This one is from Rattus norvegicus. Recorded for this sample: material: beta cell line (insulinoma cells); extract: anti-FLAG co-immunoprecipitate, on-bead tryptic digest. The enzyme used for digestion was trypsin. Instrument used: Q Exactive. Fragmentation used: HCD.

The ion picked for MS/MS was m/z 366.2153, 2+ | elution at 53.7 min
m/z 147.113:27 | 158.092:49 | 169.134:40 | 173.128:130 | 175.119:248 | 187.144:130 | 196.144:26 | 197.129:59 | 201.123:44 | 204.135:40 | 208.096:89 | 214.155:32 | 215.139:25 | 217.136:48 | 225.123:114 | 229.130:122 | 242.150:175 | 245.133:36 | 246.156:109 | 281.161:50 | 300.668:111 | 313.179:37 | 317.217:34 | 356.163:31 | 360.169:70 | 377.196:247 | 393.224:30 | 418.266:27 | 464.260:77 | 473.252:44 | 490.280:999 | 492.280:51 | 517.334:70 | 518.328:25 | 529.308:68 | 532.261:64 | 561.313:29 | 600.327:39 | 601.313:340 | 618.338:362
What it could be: {"GIAIMAR": "60%", "IGAIMAR": "35%"}
Labelled peaks (top candidate):
m/z 147.113:27 [unassigned] | 158.092:49 [y1-NH3] | 169.134:40 [unassigned] | 173.128:130 [unassigned] | 175.119:248 [y1] | 187.144:130 [unassigned] | 196.144:26 [unassigned] | 197.129:59 [unassigned] | 201.123:44 [unassigned] | 204.135:40 [unassigned] | 208.096:89 [unassigned] | 214.155:32 [a3] | 215.139:25 [unassigned] | 217.136:48 [internal IM-CO] | 225.123:114 [unassigned] | 229.130:122 [y2-NH3] | 242.150:175 [b3] | 245.133:36 [internal IM] | 246.156:109 [y2] | 281.161:50 [y5++] | 300.668:111 [unassigned] | 313.179:37 [unassigned] | 317.217:34 [unassigned] | 356.163:31 [unassigned] | 360.169:70 [y3-NH3] | 377.196:247 [y3] | 393.224:30 [unassigned] | 418.266:27 [unassigned] | 464.260:77 [unassigned] | 473.252:44 [y4-NH3] | 490.280:999 [y4] | 492.280:51 [unassigned] | 517.334:70 [unassigned] | 518.328:25 [unassigned] | 529.308:68 [unassigned] | 532.261:64 [unassigned] | 561.313:29 [y5] | 600.327:39 [unassigned] | 601.313:340 [unassigned] | 618.338:362 [unassigned]